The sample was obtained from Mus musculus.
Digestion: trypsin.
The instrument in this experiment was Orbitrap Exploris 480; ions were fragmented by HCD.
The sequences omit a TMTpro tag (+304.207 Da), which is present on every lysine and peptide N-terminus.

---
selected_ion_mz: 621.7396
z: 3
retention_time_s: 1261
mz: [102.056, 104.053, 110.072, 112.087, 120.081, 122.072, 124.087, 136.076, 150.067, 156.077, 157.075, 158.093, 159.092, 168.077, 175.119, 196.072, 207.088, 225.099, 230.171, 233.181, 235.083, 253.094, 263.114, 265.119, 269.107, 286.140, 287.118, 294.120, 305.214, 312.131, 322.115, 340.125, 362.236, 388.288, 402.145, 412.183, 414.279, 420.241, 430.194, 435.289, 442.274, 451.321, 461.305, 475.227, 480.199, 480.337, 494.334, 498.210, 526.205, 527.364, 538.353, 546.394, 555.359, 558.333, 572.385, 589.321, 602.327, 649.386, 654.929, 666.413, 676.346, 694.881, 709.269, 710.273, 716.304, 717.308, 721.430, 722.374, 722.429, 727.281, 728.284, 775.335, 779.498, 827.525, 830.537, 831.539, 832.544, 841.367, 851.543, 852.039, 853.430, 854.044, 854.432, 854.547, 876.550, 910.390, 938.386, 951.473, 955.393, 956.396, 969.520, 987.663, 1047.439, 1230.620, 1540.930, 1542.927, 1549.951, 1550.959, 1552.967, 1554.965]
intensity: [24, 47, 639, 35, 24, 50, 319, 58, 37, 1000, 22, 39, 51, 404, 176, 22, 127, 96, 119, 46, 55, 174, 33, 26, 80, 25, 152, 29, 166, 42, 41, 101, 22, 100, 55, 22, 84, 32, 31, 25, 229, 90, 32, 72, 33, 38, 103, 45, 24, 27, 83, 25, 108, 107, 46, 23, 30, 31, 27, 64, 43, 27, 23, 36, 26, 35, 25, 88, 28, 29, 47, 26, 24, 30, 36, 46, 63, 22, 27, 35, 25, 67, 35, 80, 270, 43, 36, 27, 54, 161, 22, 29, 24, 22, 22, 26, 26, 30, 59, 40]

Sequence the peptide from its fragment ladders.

The neutral mass calculated from the precursor m/z 621.7396 and charge 3+ is 1862.197 Da.

y series, C-terminal end first, starting from the mass of water plus a proton (19.018):
y1 451.321: +432.303 = K(+304.21)
y2 538.353: +87.032 = S
y3 666.413: +128.060 = Q
y4 779.498: +113.085 = L/I
y5 876.550: +97.052 = P
Difference between MH+ and the last y ion: 986.65 = an open gap

b fragments, read from the N-terminus, starting with one proton (1.007):
b1 442.274: +441.267 = H with the terminal +304.21
b2 555.359: +113.085 = L/I
b3 987.663: +432.304 = K(+304.21)

The assignment is HLKPLQSK, and calculation gives its mass as 1862.192 Da. The masses do not tell L from I, so that choice is not read from the ladders.

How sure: 99%
Peak assignments: H immonium 110.072 | whole tag 305.214 | a1+ 414.279 | b1+ 442.274 | y1+ 451.321 | b3++ 494.334 | a2+ 527.364 | y2+ 538.353 | b2+ 555.359 | y3-NH3+ 649.386 | y6++ 654.929 | y3+ 666.413 | y4+ 779.498 | y5+ 876.550 | b3+ 987.663